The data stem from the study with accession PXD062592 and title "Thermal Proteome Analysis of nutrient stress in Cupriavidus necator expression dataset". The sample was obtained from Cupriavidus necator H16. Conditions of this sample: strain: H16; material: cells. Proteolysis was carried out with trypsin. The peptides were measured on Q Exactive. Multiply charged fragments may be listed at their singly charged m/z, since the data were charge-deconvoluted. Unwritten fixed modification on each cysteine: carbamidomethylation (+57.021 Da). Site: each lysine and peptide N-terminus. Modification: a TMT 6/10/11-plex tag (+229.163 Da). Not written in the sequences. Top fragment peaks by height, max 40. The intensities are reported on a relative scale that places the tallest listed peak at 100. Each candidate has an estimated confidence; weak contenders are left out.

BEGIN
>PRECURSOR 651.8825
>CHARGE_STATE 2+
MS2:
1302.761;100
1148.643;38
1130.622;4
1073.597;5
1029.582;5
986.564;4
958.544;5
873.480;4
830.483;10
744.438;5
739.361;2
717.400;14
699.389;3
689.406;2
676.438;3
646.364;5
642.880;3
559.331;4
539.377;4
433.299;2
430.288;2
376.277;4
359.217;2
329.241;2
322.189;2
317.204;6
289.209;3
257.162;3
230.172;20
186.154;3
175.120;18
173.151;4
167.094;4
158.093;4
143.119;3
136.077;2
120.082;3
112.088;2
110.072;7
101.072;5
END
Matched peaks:
| m/z | ion |
|---|---|
| 175.12 | y1 +R |
| 744.44 | y7 |
| 873.48 | y8 +E |
| 986.56 | y9 +L |
| 317.20 | b1 +S |
| 430.29 | b2 +L |
| 559.33 | b3 +E |
| 646.36 | b4 +S |
| 717.40 | b5 +A |
| 830.48 | b6 +I |
| 958.54 | b7 +Q |
| 1029.58 | b8 +A |
| 158.09 | y1-NH3 |
| 257.16 | y2-NH3 |
| 699.39 | b5-H2O |
| 289.21 | a1 |
| 689.41 | a5 |
| 642.88 | prec-H2O^2 |
| 1302.76 | prec |
| 101.07 | immonium Q |
| 112.09 | immonium R-NH3 |
| 230.17 | tag ion |
Candidates:
- SLESAIQAVR [near certain, 99%]
Precursor error: -0.1 ppm
Explained intensity: 71%
Bonds covered: 9 of 9
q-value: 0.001
Taxon: Cupriavidus necator
Order not fixed by the main ion series: none